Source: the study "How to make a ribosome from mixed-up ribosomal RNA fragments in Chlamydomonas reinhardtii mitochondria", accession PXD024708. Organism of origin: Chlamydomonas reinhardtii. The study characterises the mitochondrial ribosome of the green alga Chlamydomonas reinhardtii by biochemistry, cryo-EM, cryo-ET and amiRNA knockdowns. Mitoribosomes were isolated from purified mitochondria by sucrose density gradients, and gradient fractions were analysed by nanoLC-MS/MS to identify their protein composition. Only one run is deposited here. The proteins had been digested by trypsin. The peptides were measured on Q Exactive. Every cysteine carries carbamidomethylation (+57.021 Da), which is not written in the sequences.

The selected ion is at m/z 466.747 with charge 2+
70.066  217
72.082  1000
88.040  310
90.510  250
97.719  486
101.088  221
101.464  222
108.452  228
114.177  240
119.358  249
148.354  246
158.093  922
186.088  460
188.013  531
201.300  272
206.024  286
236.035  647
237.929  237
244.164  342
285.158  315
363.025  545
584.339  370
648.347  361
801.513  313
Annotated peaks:
mz,ion
244.164,y2 +PK
648.347,y6
186.088,b2 +NA
285.158,b3 +V
584.339,y6-CH4SO
158.093,a2
70.066,immonium P
72.082,immonium V
What it could be: {"NAVSGM[+15.9949]LPK": "90%"}
Modified residues: oxidation on M6; Monoisotopic mass: 931.4797 Da; Matched intensity: 43%; Bonds covered: 3 of 8; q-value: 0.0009; Protein: Uncharacterized protein (CHLRE_09g405200v5, A8J810); Taxon: Chlamydomonas reinhardtii; Measured neutral mass: 931.479 Da; Order not shown by the fragments: N1-A2, S4-L7, P8-K9